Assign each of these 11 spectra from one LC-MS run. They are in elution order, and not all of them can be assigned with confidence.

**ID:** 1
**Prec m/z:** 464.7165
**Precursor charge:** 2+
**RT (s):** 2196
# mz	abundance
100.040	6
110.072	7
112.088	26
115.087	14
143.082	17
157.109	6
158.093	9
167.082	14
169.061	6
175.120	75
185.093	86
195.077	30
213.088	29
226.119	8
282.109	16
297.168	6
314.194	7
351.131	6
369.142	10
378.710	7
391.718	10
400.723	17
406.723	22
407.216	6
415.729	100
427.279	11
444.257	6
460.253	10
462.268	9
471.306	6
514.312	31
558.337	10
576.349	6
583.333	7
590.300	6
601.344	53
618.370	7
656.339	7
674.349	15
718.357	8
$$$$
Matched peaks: imm(R-NH3) (112.088), y1-H2O (157.109), y1-NH3 (158.093), y1 (175.120), b2-H3PO4 (213.088), y2-NH3 (314.194), b6-NH3^2 (369.142), prec-H3PO4^2 (415.729), y3-NH3 (427.279), SSLR internal (444.257), y4-NH3 (514.312), y5-NH3 (601.344), y5 (618.370), b6-H3PO4 (656.339)
Possible sequences:
1) (+42.01)-S(+79.97)TSSLRR (confidence 30%)
2) (+42.01)-ST(+79.97)SSLRR (confidence 25%)

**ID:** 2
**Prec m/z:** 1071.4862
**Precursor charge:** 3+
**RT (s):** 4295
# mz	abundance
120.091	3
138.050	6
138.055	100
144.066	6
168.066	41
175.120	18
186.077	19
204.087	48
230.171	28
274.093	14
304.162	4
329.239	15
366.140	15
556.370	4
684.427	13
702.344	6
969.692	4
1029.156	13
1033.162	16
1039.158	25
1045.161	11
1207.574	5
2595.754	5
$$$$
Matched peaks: y1 (175.120), whole tag (230.171), y2 (304.162), b1 (329.239), b3 (556.370), b4 (684.427), y6-H3PO4 (702.344)
Possible sequences:
1) (+229.16)-VLNQPSEGREC(+57.02)EAEVGQQGDS(+79.97)SLEER (confidence 30%)
2) (+229.16)-VLNQPSEGREC(+57.02)EAEVGQQGDSS(+79.97)LEER (confidence 25%)

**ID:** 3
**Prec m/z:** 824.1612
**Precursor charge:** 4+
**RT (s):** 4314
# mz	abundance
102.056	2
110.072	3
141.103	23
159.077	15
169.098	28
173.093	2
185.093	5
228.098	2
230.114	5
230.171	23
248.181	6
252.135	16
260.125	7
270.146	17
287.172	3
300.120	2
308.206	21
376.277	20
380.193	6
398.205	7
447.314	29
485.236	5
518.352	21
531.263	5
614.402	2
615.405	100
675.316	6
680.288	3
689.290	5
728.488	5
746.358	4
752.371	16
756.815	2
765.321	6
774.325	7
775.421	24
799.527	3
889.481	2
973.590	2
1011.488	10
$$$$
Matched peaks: none
Possible sequences: unidentified

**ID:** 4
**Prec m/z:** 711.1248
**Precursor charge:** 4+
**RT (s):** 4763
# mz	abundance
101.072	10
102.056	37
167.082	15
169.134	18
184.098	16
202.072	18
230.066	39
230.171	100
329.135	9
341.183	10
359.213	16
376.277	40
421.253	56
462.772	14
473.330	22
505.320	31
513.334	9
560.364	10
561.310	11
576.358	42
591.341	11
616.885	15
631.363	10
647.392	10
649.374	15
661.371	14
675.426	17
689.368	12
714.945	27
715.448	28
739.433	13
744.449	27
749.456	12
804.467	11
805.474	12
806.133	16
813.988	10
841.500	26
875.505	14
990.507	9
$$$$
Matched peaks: none
Possible sequences: none found

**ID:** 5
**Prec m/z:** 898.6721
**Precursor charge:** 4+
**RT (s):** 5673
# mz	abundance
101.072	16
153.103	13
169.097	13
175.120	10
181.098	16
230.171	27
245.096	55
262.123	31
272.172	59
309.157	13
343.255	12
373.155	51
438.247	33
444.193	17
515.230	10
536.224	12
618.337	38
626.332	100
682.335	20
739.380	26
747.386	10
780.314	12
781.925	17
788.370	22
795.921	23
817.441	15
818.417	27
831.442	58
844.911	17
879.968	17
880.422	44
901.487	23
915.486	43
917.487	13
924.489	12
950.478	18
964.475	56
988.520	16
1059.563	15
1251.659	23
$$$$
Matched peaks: none
Possible sequences: not identified

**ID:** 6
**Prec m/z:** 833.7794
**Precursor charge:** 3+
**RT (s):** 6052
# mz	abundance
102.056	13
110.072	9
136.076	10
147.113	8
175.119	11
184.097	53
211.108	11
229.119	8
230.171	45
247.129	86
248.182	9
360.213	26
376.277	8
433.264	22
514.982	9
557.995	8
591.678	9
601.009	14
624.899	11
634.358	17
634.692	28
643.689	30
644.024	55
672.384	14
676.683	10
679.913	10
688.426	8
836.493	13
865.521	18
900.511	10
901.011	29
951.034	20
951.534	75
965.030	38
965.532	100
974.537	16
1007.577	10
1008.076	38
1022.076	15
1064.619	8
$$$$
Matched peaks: none
Possible sequences: unassigned

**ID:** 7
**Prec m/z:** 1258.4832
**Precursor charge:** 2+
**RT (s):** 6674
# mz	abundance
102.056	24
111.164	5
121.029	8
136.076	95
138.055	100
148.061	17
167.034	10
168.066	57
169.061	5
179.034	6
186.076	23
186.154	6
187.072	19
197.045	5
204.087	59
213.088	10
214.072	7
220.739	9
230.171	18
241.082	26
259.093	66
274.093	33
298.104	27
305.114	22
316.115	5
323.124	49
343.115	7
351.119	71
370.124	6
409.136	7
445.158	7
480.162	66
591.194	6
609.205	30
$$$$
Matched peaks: none
Possible sequences: not identified

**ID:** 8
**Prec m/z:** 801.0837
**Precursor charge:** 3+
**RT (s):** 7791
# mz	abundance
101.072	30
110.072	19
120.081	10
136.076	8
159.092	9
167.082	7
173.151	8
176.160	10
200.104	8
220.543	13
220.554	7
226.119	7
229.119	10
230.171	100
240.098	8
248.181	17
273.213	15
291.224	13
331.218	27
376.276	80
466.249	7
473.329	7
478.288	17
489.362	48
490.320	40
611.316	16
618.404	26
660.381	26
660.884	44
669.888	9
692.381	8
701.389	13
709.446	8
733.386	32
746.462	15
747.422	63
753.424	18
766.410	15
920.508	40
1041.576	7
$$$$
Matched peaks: imm(Q) (101.072), imm(F) (120.081), imm(W) (159.092), whole tag (230.171), b1 (331.218), y1 (376.276), b2 (478.288), y2 (489.362), y3 (618.404), b4-H3PO4 (733.386), y4 (746.462)
Possible sequences:
1) (+229.16)-TFWS(+79.97)PTAQLDAQQEIK(+229.16) (confidence 90%)

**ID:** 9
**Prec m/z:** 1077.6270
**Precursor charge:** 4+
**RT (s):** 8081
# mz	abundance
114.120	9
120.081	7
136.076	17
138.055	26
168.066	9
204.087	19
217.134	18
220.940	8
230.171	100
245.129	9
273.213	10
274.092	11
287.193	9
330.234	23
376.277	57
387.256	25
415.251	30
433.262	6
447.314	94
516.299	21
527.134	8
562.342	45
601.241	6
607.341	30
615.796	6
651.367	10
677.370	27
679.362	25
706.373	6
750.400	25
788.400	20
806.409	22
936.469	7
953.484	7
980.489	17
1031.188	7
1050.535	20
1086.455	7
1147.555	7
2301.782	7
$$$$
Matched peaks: none
Possible sequences: no reliable match

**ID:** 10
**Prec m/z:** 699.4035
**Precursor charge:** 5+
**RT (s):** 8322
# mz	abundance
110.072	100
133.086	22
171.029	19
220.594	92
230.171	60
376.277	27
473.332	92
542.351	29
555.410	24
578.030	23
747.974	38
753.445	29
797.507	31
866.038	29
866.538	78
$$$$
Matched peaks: none
Possible sequences: no peptide assigned

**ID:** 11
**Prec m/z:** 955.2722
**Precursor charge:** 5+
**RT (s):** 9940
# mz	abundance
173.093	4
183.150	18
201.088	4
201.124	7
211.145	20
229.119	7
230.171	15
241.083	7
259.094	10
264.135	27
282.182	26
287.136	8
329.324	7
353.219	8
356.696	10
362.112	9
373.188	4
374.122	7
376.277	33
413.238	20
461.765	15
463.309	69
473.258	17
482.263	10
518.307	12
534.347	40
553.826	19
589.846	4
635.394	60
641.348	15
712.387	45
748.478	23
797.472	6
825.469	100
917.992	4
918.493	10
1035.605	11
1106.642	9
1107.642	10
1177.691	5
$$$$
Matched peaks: none
Possible sequences: no reliable match

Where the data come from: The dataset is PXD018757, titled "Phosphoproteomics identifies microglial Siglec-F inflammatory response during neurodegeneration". Biological source: Mus musculus. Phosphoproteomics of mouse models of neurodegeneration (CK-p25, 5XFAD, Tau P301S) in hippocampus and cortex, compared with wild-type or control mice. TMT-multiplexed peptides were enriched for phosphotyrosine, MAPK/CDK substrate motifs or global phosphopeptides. Sample conditions: method: TMT labelled, phosphopeptide enrichment, LC-MS/MS. Digested with trypsin. Tandem mass spectra were obtained by HCD.